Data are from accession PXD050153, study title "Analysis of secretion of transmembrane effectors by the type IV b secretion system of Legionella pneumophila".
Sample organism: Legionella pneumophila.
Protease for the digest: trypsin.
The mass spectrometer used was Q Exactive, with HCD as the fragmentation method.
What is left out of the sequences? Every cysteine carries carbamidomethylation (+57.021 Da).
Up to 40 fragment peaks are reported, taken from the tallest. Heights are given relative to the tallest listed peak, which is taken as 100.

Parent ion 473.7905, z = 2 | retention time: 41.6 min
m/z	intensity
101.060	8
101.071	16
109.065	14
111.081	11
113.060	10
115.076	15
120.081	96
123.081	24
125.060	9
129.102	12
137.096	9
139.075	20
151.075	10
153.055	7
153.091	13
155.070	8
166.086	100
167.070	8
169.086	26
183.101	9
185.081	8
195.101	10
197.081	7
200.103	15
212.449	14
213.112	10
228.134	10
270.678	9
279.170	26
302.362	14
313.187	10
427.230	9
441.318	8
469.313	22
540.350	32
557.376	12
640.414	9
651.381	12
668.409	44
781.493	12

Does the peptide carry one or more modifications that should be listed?
No, there is none to report.

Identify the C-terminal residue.
Phenylalanine (F)

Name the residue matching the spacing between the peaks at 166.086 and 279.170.
That is a gap of 113.084, so it matches leucine or isoleucine (L/I) (residue mass 113.084).

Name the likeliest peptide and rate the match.
- KINIAQLF, 85%
- KLNIAQLF, 10%

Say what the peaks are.
166.086: y(1), 279.170: y(2), 469.313: b(4), 540.350: b(5), 270.678: b(5)++, 668.409: b(6), 781.493: b(7), 651.381: b(6)-NH3, 441.318: a(4), 640.414: a(6), 200.103: int AQ, 228.134: int IN, 313.187: int IAQ, 427.230: int NIAQ, 101.071: Q immonium, 120.081: F immonium

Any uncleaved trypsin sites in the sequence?
Missed cleavages: 1; C-terminal to K1.